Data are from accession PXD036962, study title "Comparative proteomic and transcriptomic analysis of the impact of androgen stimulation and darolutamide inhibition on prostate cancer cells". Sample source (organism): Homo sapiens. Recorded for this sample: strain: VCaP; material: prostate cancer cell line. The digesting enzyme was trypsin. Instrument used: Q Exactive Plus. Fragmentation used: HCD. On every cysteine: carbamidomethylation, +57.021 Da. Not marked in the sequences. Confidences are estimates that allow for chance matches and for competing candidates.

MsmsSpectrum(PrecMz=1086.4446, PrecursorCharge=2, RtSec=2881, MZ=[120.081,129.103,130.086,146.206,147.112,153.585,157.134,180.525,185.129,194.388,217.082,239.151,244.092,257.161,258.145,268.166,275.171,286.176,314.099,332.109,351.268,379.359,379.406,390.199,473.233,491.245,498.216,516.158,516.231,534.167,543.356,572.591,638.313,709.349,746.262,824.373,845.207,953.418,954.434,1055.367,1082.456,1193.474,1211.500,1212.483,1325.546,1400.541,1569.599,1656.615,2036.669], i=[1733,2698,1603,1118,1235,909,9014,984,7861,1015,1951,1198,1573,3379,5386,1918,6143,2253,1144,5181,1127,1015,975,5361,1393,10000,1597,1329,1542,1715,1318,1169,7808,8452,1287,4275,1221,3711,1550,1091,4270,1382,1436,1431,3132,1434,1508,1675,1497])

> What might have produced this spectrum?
{"ALTDDSDENEEEDAFTDQK": 0.99}

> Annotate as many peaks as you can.
120.08 Imm-F, 129.10 y1-H2O, 130.09 y1-NH3, 147.11 y1, 157.13 a2, 185.13 b2, 217.08 TD internal, 244.09 EN internal, 257.16 y2-H2O, 258.15 y2-NH3, 268.17 b3-H2O, 275.17 y2, 286.18 b3, 314.10 TDD-H2O internal, 332.11 TDD internal, 390.20 y3, 473.23 y4-H2O, 491.25 y4, 498.22 b5-H2O, 516.23 b5, 638.31 y5, 709.35 y6, 824.37 y7, 953.42 y8, 1082.46 y9, 1193.47 y10-H2O, 1211.50 y10, 1325.55 y11, 1569.60 y13

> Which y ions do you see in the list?
y1, y2, y3, y4, y5, y6, y7, y8, y9, y10, y11 and y13.